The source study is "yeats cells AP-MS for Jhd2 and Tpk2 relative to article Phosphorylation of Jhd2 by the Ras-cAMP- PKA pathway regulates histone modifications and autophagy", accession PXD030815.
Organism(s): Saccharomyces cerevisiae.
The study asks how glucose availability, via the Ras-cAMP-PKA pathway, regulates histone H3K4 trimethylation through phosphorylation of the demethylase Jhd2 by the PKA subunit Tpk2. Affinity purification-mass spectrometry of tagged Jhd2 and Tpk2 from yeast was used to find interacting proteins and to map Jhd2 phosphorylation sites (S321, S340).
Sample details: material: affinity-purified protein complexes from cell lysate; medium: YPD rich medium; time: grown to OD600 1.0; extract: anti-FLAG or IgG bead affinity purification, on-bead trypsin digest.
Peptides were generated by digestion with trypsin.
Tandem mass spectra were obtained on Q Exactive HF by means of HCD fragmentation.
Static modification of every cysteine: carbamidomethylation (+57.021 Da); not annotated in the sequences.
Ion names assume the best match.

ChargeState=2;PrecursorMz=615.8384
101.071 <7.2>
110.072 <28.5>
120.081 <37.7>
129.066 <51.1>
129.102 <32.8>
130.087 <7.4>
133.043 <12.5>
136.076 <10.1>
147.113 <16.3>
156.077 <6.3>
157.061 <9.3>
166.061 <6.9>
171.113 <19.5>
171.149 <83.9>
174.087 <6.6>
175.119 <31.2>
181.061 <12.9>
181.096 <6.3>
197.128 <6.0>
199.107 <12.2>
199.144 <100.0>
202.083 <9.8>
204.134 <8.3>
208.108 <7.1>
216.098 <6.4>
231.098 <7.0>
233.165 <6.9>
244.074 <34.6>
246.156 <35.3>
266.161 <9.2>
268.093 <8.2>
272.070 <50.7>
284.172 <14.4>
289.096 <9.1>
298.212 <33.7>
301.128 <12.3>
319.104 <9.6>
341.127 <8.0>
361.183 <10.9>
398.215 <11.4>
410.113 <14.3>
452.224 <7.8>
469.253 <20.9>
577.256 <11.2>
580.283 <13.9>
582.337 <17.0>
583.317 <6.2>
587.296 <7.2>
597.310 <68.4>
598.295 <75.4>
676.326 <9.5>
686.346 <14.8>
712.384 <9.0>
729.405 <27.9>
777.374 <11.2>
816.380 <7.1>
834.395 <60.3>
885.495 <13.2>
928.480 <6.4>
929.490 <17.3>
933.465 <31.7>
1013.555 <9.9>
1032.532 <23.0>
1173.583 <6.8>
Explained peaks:
* 175.119 = y1 +R
* 246.156 = y2 +A
* 361.183 = y3 +D
* 577.256 = y5 +TD
* 676.326 = y6 +V
* 777.374 = y7 +T
* 834.395 = y8 +G
* 933.465 = y9 +V
* 1032.532 = y10 +V
* 199.144 = b2 +VV
* 298.212 = b3 +V
* 816.380 = y8-H2O
* 171.149 = a2
Proposed peptides:
  VVVVGTVTDDAR | 0.99
Calculated monoisotopic mass: 1229.6616 Da; Share of listed intensity explained: 35%; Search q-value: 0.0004; From protein: Large ribosomal subunit protein eL18B (RPL18B, P0CX50); Specificity: one end was not made by the enzyme